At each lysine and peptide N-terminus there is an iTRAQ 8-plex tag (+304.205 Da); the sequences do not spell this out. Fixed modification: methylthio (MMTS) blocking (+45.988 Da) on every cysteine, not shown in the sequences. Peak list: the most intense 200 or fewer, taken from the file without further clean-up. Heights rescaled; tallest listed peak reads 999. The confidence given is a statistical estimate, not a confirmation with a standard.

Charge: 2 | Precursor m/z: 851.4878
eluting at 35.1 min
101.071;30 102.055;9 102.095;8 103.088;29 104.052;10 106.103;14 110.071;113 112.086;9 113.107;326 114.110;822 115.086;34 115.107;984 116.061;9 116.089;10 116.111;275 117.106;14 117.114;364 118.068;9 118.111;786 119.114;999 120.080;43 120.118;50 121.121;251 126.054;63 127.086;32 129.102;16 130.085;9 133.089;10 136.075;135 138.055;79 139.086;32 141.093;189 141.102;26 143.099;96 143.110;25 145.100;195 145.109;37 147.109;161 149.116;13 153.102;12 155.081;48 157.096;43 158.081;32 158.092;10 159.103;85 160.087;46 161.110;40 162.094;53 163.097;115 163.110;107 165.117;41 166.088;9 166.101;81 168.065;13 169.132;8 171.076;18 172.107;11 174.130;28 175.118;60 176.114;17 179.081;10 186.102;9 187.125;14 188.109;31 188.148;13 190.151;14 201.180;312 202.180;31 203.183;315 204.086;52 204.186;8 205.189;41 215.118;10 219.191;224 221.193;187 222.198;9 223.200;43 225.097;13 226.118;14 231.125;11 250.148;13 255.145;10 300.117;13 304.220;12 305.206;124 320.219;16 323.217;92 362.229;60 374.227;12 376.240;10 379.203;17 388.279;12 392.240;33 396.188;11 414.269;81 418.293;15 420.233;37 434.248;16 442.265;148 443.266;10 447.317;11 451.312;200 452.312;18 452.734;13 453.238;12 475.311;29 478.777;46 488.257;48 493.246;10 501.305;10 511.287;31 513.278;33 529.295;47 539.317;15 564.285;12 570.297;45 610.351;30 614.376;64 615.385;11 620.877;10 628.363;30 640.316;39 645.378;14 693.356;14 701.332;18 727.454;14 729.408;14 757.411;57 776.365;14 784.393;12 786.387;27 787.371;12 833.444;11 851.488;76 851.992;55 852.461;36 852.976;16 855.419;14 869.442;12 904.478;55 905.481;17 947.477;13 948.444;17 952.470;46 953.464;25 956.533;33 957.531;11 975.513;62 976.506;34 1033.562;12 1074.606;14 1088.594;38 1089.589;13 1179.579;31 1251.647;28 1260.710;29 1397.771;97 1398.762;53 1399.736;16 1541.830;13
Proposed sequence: HSVEFALYK
Conf.: 99%
Runners-up: none close
Monoisotopic mass: 1700.9711 Da
Error: -5.9 ppm
Share of listed intensity explained: 57%
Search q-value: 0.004
Fragment annotation:
* 102.055 = immonium E
* 110.071 = immonium H
* 113.107 = reporter ion
* 114.110 = reporter ion
* 115.107 = reporter ion
* 116.111 = reporter ion
* 117.106 = reporter ion
* 117.114 = reporter ion
* 118.111 = reporter ion
* 119.114 = reporter ion
* 120.118 = reporter ion
* 121.121 = reporter ion
* 136.075 = immonium Y
* 305.206 = intact tag
* 379.203 = b4++
* 414.269 = a1
* 442.265 = b1
* 443.266 = b1 isotope
* 451.312 = y1
* 452.312 = y1 isotope
* 452.734 = b5++
* 453.238 = b5++ isotope
* 488.257 = b6++
* 501.305 = a2
* 511.287 = b2-H2O
* 529.295 = b2
* 610.351 = b3-H2O
* 614.376 = y2
* 615.385 = y2 isotope
* 628.363 = b3
* 727.454 = y3
* 729.408 = a4
* 757.411 = b4
* 904.478 = b5
* 905.481 = b5 isotope
* 975.513 = b6
* 1074.606 = y6
* 1088.594 = b7
* 1089.589 = b7 isotope
* 1251.647 = b8
* 1260.710 = y8

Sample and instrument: The sample was sourced from Trichinella pseudospiralis. Sample conditions: material: excretory-secretory products of muscle larvae; time: muscle larva stage; isolates mixed: USA, Australia, Russia (2 channels each). Digestion protease: trypsin. Mass spectrometer used: Q Exactive.